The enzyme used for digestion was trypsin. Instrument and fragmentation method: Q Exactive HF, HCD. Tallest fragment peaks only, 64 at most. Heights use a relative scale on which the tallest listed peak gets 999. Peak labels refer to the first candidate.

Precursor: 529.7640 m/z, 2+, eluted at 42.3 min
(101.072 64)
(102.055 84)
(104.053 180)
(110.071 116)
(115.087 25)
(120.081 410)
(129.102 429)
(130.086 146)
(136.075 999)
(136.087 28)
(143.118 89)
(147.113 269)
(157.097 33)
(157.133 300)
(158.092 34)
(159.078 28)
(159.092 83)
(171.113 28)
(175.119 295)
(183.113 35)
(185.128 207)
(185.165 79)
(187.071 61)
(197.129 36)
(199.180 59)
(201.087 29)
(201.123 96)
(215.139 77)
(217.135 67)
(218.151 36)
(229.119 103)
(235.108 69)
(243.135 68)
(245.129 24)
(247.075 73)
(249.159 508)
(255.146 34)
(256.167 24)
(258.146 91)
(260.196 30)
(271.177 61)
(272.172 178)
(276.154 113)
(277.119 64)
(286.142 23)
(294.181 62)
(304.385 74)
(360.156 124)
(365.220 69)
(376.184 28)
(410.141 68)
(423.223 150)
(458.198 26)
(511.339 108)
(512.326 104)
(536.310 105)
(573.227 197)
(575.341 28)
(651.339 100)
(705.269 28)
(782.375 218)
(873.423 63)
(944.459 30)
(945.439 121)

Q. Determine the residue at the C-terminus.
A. Lysine, K.

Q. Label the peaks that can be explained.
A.
- 102.055: immonium E
- 104.053: immonium M
- 120.081: immonium F
- 129.102: y1-H2O
- 130.086: y1-NH3
- 136.075: immonium Y
- 147.113: y1
- 201.123: int. DI-CO
- 229.119: int. DI
- 247.075: int. MD
- 249.159: a2
- 258.146: y2-H2O
- 276.154: y2
- 277.119: int. FE
- 360.156: int. MDI
- 376.184: int. DIF
- 410.141: int. YMD
- 423.223: y3
- 536.310: y4
- 651.339: y5
- 782.375: y6
- 945.439: y7

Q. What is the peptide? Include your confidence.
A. LYMDIFEK, 99%

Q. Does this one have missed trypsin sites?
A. There are none.

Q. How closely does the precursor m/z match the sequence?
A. The calculated m/z comes out at 529.7650, for an error of -1.9 ppm.

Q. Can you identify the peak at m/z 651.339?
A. The signal at m/z 651.339 corresponds to y5, namely the last 5 residues (DIFEK), charge 1+.